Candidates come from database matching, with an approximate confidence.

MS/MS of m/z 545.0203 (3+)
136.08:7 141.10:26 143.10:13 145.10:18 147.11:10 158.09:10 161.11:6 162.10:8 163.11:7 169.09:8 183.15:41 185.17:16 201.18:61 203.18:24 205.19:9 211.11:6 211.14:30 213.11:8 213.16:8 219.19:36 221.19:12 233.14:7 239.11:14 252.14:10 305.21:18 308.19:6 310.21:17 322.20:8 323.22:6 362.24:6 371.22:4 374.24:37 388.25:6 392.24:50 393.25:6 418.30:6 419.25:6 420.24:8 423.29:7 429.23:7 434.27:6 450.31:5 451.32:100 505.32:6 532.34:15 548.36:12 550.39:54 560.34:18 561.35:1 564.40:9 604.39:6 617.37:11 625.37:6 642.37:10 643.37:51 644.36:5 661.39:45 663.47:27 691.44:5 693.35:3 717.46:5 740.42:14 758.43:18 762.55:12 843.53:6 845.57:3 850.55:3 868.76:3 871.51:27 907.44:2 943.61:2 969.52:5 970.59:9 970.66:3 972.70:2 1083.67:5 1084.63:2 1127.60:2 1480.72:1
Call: (itraq8)-SPATPIVLVK(itraq8) [confident]
Mods: an iTRAQ 8-plex tag on the N-terminus and an iTRAQ 8-plex tag on K10
Formula: C62[13C]14H133N17[15N]2O19
Calculated monoisotopic mass: 1632.0436 Da
Backbone bonds with an ion: 8 of 9
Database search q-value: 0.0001
Source protein: Villin-like protein (VILL, O15195)
Location: 681-690
Taxon: Homo sapiens
Observed mass: 1632.039 Da
Order not fixed by the main ion series: P2-A3
Interpreted peaks:
  451.32 y1
  550.39 y2
  663.47 y3
  762.55 y4
  392.24 b1
  560.34 b3
  661.39 b4
  758.43 b5
  871.51 b6
  970.59 b7
  1083.67 b8
  643.37 b4-18
  740.42 b5-18
  532.34 a3
  183.15 internal PI-28
  185.17 internal IV-28
  211.14 internal PI
  213.16 internal IV
  310.21 internal PIV
  305.21 cleaved tag

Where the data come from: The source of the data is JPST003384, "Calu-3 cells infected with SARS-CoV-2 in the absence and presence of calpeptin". The sample material stems from Homo sapiens. Recorded for this sample: strain: Calu-3; material: cells. Peptides were generated by digestion with trypsin. The experiment used TripleTOF 5600 as its mass spectrometer.